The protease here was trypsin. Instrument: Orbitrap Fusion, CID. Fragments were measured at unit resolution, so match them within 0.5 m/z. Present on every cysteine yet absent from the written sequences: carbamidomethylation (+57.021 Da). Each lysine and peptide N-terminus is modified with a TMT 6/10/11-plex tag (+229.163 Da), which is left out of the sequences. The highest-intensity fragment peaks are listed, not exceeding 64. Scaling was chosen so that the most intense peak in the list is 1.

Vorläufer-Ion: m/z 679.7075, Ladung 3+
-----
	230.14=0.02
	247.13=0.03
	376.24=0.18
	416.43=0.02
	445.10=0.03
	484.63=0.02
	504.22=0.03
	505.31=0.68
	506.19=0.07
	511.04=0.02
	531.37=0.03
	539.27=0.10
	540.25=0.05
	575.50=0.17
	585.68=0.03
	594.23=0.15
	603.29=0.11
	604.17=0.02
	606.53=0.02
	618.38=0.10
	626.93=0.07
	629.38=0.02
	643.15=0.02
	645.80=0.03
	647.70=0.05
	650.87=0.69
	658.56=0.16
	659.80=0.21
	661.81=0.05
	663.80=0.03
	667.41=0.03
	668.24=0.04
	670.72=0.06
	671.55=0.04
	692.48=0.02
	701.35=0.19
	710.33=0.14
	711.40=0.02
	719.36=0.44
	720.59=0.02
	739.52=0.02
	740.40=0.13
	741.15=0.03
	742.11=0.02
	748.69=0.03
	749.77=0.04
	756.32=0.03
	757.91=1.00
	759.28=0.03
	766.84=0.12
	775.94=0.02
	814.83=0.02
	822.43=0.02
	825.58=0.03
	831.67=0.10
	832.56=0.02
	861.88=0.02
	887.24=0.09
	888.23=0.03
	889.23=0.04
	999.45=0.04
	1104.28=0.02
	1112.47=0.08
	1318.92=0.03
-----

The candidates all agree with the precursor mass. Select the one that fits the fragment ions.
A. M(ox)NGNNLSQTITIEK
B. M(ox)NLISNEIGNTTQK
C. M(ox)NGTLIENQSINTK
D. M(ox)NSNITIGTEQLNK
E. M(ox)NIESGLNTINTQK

A, i.e. M(ox)NGNNLSQTITIEK. Number of matched b and y ions: 11 for A, 3 for B, 1 for C, 3 for D and 8 for E.

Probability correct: 99%
Peak identities:
  376.24 y1
  505.31 y2
  618.38 y3
  719.36 y4
  889.23 b6
  603.29 b9^2
  659.80 b10^2
  710.33 b11^2
  766.84 b12^2
  831.67 b13^2
  759.28 b5-NH3
  594.23 b9-H2O^2
  650.87 b10-H2O^2
  757.91 b12-H2O^2
  701.35 y4-H2O or b11-H2O^2
  506.19 y2 M+1